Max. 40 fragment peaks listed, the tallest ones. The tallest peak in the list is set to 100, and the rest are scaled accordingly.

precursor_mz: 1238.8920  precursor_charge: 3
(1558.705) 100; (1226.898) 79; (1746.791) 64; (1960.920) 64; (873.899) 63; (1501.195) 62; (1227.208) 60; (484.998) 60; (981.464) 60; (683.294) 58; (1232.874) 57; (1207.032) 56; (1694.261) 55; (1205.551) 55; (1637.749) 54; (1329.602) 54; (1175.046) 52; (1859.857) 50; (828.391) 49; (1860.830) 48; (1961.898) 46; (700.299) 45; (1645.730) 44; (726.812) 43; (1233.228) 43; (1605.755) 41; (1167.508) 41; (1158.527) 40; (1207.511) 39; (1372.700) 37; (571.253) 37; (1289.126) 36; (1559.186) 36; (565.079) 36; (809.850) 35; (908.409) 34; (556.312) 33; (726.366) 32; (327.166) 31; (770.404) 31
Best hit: TPQNSADC[+57.0215]TYN[+0.9840]LSSTLTLTSTQYNSHKEYTC[+57.0215]K
P(correct): 55%
Lower-ranked matches: TPQNSADC[+57.0215]TYNLSSTLTLTSTQYNSHKEYTC[+57.0215]K as its M+1 isotope, 20%
A deamidated peptide is hard to tell from a heavier isotope of the unmodified one.
Fragment assignments, taking the likeliest candidate: {"b3": 327.166, "y4": 571.253, "y5": 700.299, "y6": 828.391, "y14^2+": 873.899, "y20^2+": 1175.046, "parent-H2O^3+": 1232.874, "parent-NH3^3+": 1233.228, "y22^2+": 1289.126, "y10": 1329.602, "y25^2+": 1501.195, "y12": 1558.705, "y28^2+": 1637.749, "y13": 1645.730, "y14": 1746.791, "y15": 1859.857, "y16": 1960.920}

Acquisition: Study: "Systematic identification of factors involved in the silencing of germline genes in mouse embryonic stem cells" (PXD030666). The sample was sourced from Mus musculus. The sample: material: embryonic stem cells; genotype: Usp7 knockout; treatment: anti-USP7 immunoprecipitation; extract: USP7 immunoprecipitate. Proteolysis: trypsin. The instrument was Q Exactive Plus.